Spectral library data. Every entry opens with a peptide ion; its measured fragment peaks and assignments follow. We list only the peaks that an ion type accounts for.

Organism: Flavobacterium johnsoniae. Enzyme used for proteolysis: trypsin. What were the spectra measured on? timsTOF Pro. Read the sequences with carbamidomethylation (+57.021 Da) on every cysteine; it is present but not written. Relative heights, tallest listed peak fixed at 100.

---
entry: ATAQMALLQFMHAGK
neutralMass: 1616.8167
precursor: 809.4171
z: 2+
mz: [372.186, 389.218, 412.231, 503.225, 543.276, 556.263, 574.258, 659.359, 687.353, 690.335, 782.425, 800.436, 818.398, 1044.585, 1246.648]
intensity: [20, 14, 60, 24, 22, 24, 15, 15, 100, 83, 17, 44, 30, 41, 55]
ion: ["b_4", "int. LQF", "y_4", "b_5", "y_5", "b_6-H2O", "b_6", "a_7", "b_7", "y_6", "b_8-H2O", "b_8", "y_7", "y_9", "y_11"]
Chance of being right: 99%